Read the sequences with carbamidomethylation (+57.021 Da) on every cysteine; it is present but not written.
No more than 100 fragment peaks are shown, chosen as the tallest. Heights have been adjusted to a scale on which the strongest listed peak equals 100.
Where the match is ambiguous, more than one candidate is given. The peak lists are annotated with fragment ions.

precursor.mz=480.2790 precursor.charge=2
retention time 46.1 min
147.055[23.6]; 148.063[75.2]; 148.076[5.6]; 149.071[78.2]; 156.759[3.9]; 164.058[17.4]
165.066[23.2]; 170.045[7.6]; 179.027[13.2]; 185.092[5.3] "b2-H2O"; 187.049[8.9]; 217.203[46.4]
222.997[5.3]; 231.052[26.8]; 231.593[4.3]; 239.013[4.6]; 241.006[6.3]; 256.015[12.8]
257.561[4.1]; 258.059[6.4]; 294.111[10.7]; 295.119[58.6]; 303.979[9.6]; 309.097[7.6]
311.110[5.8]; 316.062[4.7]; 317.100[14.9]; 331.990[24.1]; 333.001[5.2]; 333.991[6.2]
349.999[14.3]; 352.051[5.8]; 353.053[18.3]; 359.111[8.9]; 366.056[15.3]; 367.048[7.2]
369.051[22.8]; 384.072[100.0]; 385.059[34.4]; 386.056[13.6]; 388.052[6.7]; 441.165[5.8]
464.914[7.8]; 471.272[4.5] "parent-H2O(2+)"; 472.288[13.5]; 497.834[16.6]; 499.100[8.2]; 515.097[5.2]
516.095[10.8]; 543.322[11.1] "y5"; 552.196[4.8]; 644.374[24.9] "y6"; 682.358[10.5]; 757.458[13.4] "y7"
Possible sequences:
1. TTLTSALPR, 90%
PTMs: none
Elemental formula: C41H74N12O14
Monoisotopic mass: 958.5447 Da
Share of listed intensity explained: 7%
Bond coverage: 3 of 8
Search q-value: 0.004
Taxon: Danio rerio
Residues the ladder does not order: S5-R9

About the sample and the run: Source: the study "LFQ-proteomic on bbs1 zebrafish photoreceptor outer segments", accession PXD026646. Derived from Danio rerio. Outer segments isolated from dissected retinae, sucrose gradient enrichment, iST kit digestion (trypsin), iRT spike-in; nanoLC C18 (M-Class) on Q Exactive HF-X, DDA top20 HCD, label-free quantification. Sample details: material: photoreceptor outer segments (retina); genotype: wild type sibling; time: adult, 5 months; extract: sucrose gradient enriched outer segments. Protease used: trypsin. Ion dissociation was performed by HCD.